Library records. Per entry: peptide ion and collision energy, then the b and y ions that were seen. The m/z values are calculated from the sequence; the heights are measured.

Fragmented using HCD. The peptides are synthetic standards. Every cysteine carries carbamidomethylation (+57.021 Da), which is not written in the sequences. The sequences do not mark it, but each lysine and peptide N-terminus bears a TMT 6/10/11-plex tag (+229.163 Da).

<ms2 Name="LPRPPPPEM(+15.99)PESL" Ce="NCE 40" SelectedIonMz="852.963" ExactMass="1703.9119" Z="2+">
<mass>132.102 219.134 343.254 348.177 440.307 444.287 445.229 492.813 557.335 596.408 630.852 693.461 743.900 790.514 887.566 915.413 984.619 1113.662 1260.697 1362.672 1486.793</mass>
<RelativeIntensity>9 11 75 3 2 39 22 17 100 26 12 3 3 1 1 2 2 61 3 2 7</RelativeIntensity>
<annotation>"y1" "y2" "b1" "y3" "b2" "b6^2" "y4" "b7^2" "b8^2" "b3" "b9^2" "b4" "b11^2" "b5" "b6" "y8" "b7" "b8" "b9" "y12" "b11"</annotation>
</ms2>

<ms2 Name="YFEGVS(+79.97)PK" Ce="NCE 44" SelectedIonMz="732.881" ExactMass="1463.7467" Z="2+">
<mass>376.276 393.234 473.328 540.302 669.345 726.366 825.434</mass>
<RelativeIntensity>64 91 100 37 36 36 11</RelativeIntensity>
<annotation>"y1" "b1" "y2" "b2" "b3" "b4" "b5"</annotation>
</ms2>

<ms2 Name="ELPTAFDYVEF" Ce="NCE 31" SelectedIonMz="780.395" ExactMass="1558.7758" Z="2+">
<mass>166.086 295.129 359.213 394.197 472.297 569.350 670.397 741.434 888.503 1003.530 1166.593 1265.661</mass>
<RelativeIntensity>8 2 5 1 20 2 16 44 12 100 33 9</RelativeIntensity>
<annotation>"y1" "y2" "b1" "y3" "b2" "b3" "b4" "b5" "b6" "b7" "b8" "b9"</annotation>
</ms2>

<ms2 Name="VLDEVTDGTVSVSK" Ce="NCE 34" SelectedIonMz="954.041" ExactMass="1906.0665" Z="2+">
<mass>329.239 376.276 442.323 463.308 557.350 562.376 649.408 686.392 748.477 785.461 849.524 886.508 906.546 1001.535 1021.573 1058.557 1122.620 1159.604 1221.689 1258.673 1345.705 1350.731 1465.758 1578.842</mass>
<RelativeIntensity>71 38 38 67 100 19 48 52 19 38 10 14 76 62 19 5 33 10 14 10 5 24 10 14</RelativeIntensity>
<annotation>"b1" "y1" "b2" "y2" "b3" "y3" "y4" "b4" "y5" "b5" "y6" "b6" "y7" "b7" "y8" "b8" "y9" "b9" "y10" "b10" "b11" "y11" "y12" "y13"</annotation>
</ms2>

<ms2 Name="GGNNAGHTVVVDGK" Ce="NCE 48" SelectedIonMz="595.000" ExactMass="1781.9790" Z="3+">
<mass>287.192 344.213 376.276 419.212 433.297 458.256 469.736 548.324 572.299 643.336 647.393 700.358 746.461 845.529</mass>
<RelativeIntensity>6 7 14 18 62 21 11 21 67 41 16 100 11 4</RelativeIntensity>
<annotation>"b1" "b2" "y1" "b7^2" "y2" "b3" "b8^2" "y3" "b4" "b5" "y4" "b6" "y5" "y6"</annotation>
</ms2>

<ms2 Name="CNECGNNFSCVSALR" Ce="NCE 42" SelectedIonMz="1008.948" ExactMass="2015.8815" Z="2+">
<mass>175.119 288.203 359.240 390.201 446.272 504.244 545.341 633.286 705.371 792.403 793.317 850.339 939.472 964.381 1053.515 1078.424 1224.579 1312.525 1384.610</mass>
<RelativeIntensity>100 9 13 57 19 38 13 44 7 10 23 14 8 20 6 26 7 4 5</RelativeIntensity>
<annotation>"y1" "y2" "y3" "b1" "y4" "b2" "y5" "b3" "y6" "y7" "b4" "b5" "y8" "b6" "y9" "b7" "y11" "b9" "y12"</annotation>
</ms2>

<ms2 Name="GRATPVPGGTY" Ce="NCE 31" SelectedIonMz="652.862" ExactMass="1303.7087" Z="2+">
<mass>182.081 283.129 340.150 356.719 397.172 406.253 443.293 454.779 483.290 494.225 511.801 514.330 562.325 593.293 615.378 690.346 712.430 791.393 811.499 965.573 1022.594 1123.642</mass>
<RelativeIntensity>14 10 2 2 2 38 4 14 12 95 22 3 39 1 9 4 4 1 100 7 13 4</RelativeIntensity>
<annotation>"y1" "y2" "y3" "b5^2" "y4" "b6^2" "b2" "b7^2" "b8^2" "y5" "b9^2" "b3" "b10^2" "y6" "b4" "y7" "b5" "y8" "b6" "b8" "b9" "b10"</annotation>
</ms2>

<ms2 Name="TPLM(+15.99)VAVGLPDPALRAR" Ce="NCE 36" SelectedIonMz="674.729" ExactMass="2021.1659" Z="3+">
<mass>175.119 246.156 331.218 342.219 402.257 448.259 504.801 533.312 541.355 582.846 618.365 667.899 683.431 688.390 787.459 798.458 846.485 858.496 895.511 924.534 957.564 1014.586 1065.616 1127.670 1164.685 1339.749</mass>
<RelativeIntensity>6 1 9 100 1 9 1 1 5 1 2 1 19 11 4 2 3 6 11 1 2 6 4 3 1 5</RelativeIntensity>
<annotation>"y1" "y2" "b1" "y6^2" "y3" "y8^2" "y9^2" "y10^2" "b3" "y11^2" "y12^2" "y13^2" "y6" "b4" "b5" "y7" "y16^2" "b6" "y8" "b16^2" "b7" "b8" "y10" "b9" "y11" "b11"</annotation>
</ms2>

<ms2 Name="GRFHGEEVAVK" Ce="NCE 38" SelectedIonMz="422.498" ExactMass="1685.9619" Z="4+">
<mass>238.176 305.166 348.180 364.214 376.276 392.724 457.246 475.344 521.767 546.381 549.311 571.301 606.820 1042.527</mass>
<RelativeIntensity>1 2 4 5 79 7 33 34 100 11 2 21 7 2</RelativeIntensity>
<annotation>"y2^2" "b6^3" "b7^3" "b4^2" "y1" "b5^2" "b6^2" "y2" "b7^2" "y3" "y8^2" "b8^2" "b9^2" "b7"</annotation>
</ms2>

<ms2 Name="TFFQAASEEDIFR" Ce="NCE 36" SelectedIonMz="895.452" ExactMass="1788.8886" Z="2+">
<mass>175.119 322.187 331.218 435.271 478.286 550.298 625.355 679.341 753.413 808.384 824.450 966.453 982.520 1037.490 1111.562 1165.548 1240.605 1312.617 1355.632 1459.685 1468.716</mass>
<RelativeIntensity>52 13 54 100 42 24 36 20 46 5 35 20 12 28 9 20 7 24 40 25 5</RelativeIntensity>
<annotation>"y1" "y2" "b1" "y3" "b2" "y4" "b3" "y5" "b4" "y6" "b5" "y8" "b7" "y9" "b8" "y10" "b9" "y11" "b10" "y12" "b11"</annotation>
</ms2>

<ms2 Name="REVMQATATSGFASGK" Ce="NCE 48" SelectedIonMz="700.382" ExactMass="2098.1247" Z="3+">
<mass>193.639 258.161 307.695 373.215 376.276 386.271 433.297 437.244 472.763 515.314 520.329 523.287 558.805 591.366 614.382 738.435 745.423 795.456 873.481 882.488 944.518 1045.566</mass>
<RelativeIntensity>6 22 13 20 53 17 62 100 38 15 79 42 16 50 9 6 23 10 20 9 9 4</RelativeIntensity>
<annotation>"b1^2" "b2^2" "b3^2" "b4^2" "y1" "b1" "y2" "b5^2" "b6^2" "b2" "y3" "b7^2" "b8^2" "y4" "b3" "y5" "b4" "y6" "b5" "y7" "b6" "b7"</annotation>
</ms2>